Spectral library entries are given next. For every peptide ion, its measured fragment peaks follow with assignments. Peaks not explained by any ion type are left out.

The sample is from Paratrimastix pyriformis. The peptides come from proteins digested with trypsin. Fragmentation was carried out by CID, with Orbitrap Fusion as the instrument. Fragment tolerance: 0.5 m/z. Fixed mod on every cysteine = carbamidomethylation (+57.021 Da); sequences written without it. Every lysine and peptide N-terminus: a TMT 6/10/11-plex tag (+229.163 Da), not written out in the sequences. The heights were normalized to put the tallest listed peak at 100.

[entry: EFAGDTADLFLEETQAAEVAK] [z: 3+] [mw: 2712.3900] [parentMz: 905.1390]
       m/e     Height      label
--------------------------------
     376.3        100         y1
     377.2         15     y1 13C
     447.3         88         y2
     448.3         20     y2 13C
     546.4         39         y3
     575.3         10       b9^2
     648.9         19      b10^2
     675.3         39         y4
     676.4         17     y4 13C
     705.6         14      b11^2
     746.4         44         y5
     770.2         12      b12^2
     817.5         28         y6
     818.4         12     y6 13C
     876.1          9  b14-H2O^2
     885.2         30      b14^2
     945.7          9         y7
     949.3          9      b15^2
     975.7          9  b16-H2O^2
     984.4         82      b16^2
    1019.8         18      b17^2
    1036.5         10         b8
    1085.0         74      b18^2
    1149.6         25         b9
    1150.6         12     b9 13C
    1296.7         33        b10
    1297.8         25    b10 13C
    1409.8         18        b11
    1410.7         18    b11 13C
    1538.8         12        b12
    1539.7         10    b12 13C
//
Assignment confidence: 99%

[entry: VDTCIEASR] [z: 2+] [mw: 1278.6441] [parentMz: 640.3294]
       m/e     Height      label
--------------------------------
     245.2          6     y2-NH3
     301.4         11         a1
     316.2          5     y3-NH3
     329.3         14         b1
     333.3         37         y3
     444.3         93         b2
     445.5          6     b2 13C
     462.2          7         y4
     545.2          6         b3
     575.3          5         y5
     631.4         78 parent-H2O^2
     705.3         27         b4
     735.3          7         y6
     818.5         28         b5
     836.5        100         y7
     947.5         80         b6
     951.5         43         y8
    1018.5         21         b7
    1087.6          4     b8-H2O
    1105.6         20         b8
//
Assignment confidence: 99%

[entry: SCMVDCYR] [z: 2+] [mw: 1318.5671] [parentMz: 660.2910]
       m/e     Height      label
--------------------------------
     317.3          5         b1
     477.3          5         b2
     481.2          6     y3-NH3
     498.2        100         y3
     499.2          5     y3 13C
     580.3          4         a3
     596.2          5     y4-NH3
     608.3         14         b3
     613.3          4         y4
     651.4         29 parent-H2O^2
     707.3         17         b4
     712.3          5         y5
     822.4         98         b5
     843.4          6         y6
     954.4          4         a6
     982.4         18         b6
    1003.5          9         y7
    1145.6          6         b7
//
Assignment confidence: 99%

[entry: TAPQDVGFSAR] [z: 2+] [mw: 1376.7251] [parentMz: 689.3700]
       m/e     Height      label
--------------------------------
     303.3          5         a1
     331.3         11         b1
     374.4          5         a2
     402.3         18         b2
     537.3          4         y5
     627.3          4         b4
     636.3        100         y6
     637.3          6     y6 13C
     680.4         27 parent-H2O^2
     742.4         80         b5
     743.4          4     b5 13C
     841.6          7         b6
     898.6          5         b7
     976.7         36         y9
    1045.5          6         b8
    1047.6         14        y10
    1132.6          3         b9
    1203.8          5        b10
//
Assignment confidence: 99%